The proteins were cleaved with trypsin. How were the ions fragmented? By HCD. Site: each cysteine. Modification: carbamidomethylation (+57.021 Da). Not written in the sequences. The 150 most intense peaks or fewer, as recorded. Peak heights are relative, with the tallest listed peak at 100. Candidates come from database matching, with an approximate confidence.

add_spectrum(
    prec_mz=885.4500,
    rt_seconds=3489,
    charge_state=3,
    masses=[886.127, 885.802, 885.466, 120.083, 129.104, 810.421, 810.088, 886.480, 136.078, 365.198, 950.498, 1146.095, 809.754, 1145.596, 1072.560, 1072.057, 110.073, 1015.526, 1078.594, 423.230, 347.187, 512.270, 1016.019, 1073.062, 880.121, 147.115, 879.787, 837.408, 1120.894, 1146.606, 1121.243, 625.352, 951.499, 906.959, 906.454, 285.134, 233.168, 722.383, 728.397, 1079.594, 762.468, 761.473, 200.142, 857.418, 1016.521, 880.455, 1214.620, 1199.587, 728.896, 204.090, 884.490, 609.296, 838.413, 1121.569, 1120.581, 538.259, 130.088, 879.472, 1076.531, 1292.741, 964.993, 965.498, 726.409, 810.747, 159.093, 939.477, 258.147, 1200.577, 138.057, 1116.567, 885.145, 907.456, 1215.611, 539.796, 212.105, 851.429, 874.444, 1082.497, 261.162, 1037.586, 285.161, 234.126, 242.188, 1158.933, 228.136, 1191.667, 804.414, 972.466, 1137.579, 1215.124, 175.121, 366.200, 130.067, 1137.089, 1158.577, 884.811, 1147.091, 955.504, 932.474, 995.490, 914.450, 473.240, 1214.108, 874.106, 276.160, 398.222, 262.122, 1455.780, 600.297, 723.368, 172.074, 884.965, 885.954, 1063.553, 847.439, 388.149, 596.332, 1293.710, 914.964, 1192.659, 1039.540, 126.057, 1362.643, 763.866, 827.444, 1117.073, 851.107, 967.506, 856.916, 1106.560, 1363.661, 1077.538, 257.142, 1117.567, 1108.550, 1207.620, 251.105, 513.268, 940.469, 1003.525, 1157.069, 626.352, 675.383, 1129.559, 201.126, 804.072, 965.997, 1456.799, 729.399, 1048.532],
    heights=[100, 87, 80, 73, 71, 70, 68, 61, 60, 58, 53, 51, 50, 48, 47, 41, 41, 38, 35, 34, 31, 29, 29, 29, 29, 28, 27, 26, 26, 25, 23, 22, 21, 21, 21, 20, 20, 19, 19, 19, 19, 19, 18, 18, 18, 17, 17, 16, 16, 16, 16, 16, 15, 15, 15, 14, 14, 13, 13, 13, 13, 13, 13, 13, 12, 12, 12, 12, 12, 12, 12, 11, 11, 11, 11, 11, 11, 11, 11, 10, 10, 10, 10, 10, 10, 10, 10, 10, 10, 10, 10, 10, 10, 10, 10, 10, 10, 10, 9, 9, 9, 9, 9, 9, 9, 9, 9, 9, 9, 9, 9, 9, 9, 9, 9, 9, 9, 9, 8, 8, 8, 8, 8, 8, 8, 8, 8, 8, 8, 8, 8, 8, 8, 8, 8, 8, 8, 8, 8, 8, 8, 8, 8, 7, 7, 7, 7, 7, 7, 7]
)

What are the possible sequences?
{"NLHFLTTQEDYTLKIDLADFEK": 0.99}

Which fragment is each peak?
immonium H at 110.07, immonium F at 120.08, y1-H2O+ at 129.10, y2-NH3++ at 130.07, y1-NH3+ at 130.09, immonium Y at 136.08, y1+ at 147.12, a2+ at 200.14, b2+ at 228.14, internal FL-CO at 233.17, internal LK at 242.19, y2-H2O+ at 258.15, internal FL at 261.16, y2+ at 276.16, b3-H2O+ at 347.19, b3+ at 365.20, b3+ 13C at 366.20, internal LHF at 398.22, y3+ at 423.23, b4+ at 512.27, b4+ 13C at 513.27, y4+ at 538.26, y9++ at 539.80, y10++ at 596.33, b10++ at 600.30, y5+ at 609.30, b5+ at 625.35, b5+ 13C at 626.35, y6+ at 722.38, b6+ at 726.41, y12++ at 728.40, y12++ 13C at 728.90, y12++ 13C2 at 729.40, y20+++ at 809.75, y20+++ 13C at 810.09, y20+++ 13C2 at 810.42, b7+ at 827.44, y7+ at 837.41, y7+ 13C at 838.41, prec-H2O+++ at 879.47, prec-NH3+++ at 879.79, prec-NH3+++ 13C at 880.12, prec-NH3+++ 13C2 at 880.46, prec+++ at 885.47, prec+++ 13C at 885.80, y15++ at 914.45, y8-H2O+ at 932.47, y8+ at 950.50, y8+ 13C at 951.50, b8+ at 955.50, y16++ at 964.99, y16++ 13C at 965.50, y16++ 13C2 at 966.00, y17++ at 1015.53, y17++ 13C at 1016.02, y17++ 13C2 at 1016.52, y18-NH3++ at 1063.55, y18++ at 1072.06, y18++ 13C at 1072.56, y18++ 13C2 at 1073.06, y9+ at 1078.59, y9+ 13C at 1079.59, b19++ at 1116.57, b19++ 13C at 1117.07, b19++ 13C2 at 1117.57, y19-NH3++ at 1137.09, y19++ at 1145.60, y19++ 13C at 1146.10, y19++ 13C2 at 1146.61, y10+ at 1191.67, b10+ at 1199.59, y20++ at 1214.11, y20++ 13C at 1214.62, y20++ 13C2 at 1215.12, y11+ at 1292.74, b11+ at 1362.64, y12+ at 1455.78